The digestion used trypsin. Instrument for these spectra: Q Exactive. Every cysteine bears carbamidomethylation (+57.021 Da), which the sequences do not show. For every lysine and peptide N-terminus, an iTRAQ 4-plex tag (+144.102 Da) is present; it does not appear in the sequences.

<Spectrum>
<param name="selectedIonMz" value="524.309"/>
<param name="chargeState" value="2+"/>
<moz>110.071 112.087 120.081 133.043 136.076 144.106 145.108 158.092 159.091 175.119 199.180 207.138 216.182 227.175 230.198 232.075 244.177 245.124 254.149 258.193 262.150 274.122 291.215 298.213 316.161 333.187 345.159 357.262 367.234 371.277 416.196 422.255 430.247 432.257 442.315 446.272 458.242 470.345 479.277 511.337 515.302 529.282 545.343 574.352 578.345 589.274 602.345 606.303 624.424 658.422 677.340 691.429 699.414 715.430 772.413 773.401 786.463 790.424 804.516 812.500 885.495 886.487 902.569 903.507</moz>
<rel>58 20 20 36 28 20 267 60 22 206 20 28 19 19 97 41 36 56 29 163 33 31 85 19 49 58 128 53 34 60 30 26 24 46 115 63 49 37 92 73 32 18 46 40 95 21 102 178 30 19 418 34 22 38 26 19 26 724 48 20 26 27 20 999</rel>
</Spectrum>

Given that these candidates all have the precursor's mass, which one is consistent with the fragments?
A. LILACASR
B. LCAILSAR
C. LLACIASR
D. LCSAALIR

C
Number of matched b and y ions: 9 for A, 7 for B, 13 for C and 3 for D.

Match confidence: firm, 99%
Peak labels: 112.087 R-NH3 immonium, 133.043 C(cam) immonium, 145.108 whole tag, 158.092 y1-NH3, 175.119 y1, 230.198 a1, 232.075 internal AC, 245.124 y2-NH3, 258.193 b1, 262.150 y2, 274.122 internal CI, 316.161 y3-NH3, 333.187 y3, 345.159 internal LAC, 371.277 b2, 416.196 internal ACIA, 442.315 b3, 446.272 y4, 458.242 internal LACI, 515.302 p-H2O^2, 574.352 a4, 589.274 y5-NH3, 602.345 b4, 606.303 y5, 677.340 y6, 715.430 b5, 772.413 y7-H2O, 773.401 y7-NH3, 786.463 b6, 790.424 y7